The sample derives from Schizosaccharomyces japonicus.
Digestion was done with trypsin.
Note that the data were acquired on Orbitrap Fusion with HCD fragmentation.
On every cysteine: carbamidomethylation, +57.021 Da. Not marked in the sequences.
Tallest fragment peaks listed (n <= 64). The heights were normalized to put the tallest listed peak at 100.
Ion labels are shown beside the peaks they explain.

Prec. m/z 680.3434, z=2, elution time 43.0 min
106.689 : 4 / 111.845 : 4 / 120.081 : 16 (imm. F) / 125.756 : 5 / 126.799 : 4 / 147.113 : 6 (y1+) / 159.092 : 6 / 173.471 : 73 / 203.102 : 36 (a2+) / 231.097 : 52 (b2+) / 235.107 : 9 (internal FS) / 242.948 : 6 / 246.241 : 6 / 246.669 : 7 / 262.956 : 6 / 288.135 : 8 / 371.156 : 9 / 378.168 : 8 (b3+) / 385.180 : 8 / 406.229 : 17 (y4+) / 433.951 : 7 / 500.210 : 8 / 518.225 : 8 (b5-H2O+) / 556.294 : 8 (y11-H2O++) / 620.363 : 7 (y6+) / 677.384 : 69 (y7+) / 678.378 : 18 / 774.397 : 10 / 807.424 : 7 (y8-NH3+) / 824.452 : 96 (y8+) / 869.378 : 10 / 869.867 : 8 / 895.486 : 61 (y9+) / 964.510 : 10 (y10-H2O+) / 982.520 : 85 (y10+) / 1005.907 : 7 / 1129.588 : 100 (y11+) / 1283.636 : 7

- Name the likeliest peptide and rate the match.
  TEFSAFGTITSAK [99%]

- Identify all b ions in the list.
  b2 and b3.

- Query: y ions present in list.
  y1, y4, y6, y7, y8, y9, y10 and y11.

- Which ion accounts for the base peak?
  It is y11+ at m/z 1129.588: the last 11 residues (FSAFGTITSAK), charge 1+.